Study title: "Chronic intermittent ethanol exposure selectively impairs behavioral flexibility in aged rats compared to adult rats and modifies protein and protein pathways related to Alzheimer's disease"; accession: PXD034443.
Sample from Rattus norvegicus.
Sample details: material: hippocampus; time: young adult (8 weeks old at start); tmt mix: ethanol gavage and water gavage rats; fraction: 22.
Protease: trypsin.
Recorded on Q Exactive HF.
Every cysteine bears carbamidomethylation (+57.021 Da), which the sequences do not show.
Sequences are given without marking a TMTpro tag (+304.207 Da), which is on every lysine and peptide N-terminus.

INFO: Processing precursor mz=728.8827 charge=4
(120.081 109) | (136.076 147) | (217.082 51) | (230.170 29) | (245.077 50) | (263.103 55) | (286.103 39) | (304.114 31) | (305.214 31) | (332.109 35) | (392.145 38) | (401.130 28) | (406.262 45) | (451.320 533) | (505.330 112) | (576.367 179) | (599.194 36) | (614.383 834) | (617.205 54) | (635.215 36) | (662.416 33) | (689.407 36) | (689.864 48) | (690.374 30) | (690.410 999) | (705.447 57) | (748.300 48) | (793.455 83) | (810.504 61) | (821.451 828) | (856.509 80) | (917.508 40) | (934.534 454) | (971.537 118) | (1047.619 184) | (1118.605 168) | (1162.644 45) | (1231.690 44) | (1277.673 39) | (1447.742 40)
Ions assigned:
| m/z | ion |
|---|---|
| 451.320 | y1 +K |
| 614.383 | y2 +Y |
| 856.509 | y4 +EL |
| 971.537 | y5 +D |
| 1118.605 | y6 +F |
| 1231.690 | y7 +I |
| 406.262 | b1 +T |
| 505.330 | b2 +V |
| 576.367 | b3 +A |
| 690.410 | b4 +N |
| 821.451 | b5 +M |
| 934.534 | b6 +L |
| 1047.619 | b7 +I |
| 1162.644 | b8 +D |
| 1277.673 | b9 +D |
| 917.508 | b6-NH3 |
| 662.416 | a4 |
| 793.455 | a5 |
| 217.082 | internal DT |
| 245.077 | internal DE |
| 263.103 | internal FD |
| 286.103 | internal DTS-H2O |
| 304.114 | internal DTS |
| 332.109 | internal DDT |
| 392.145 | internal FDE |
| 120.081 | imm. F |
| 136.076 | imm. Y |
| 305.214 | cleaved tag |
Potential peptides:
1. TVANMLIDDTSSEIFDELYK (prob. 99%)
Modifications: only the fixed ones
Elemental formula: C117[13C]14H208N24[15N]4O43S
Precursor error: -0.2 ppm
Explained intensity: 91%
Bonds covered: 15 of 19
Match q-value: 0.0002
From protein: TNF alpha induced protein 8 like 3 (Tnfaip8l3, F1LX20)
Protein positions: 70-89
Observed mass: 2911.502 Da
Order not shown by the fragments: T10-E13, E17-L18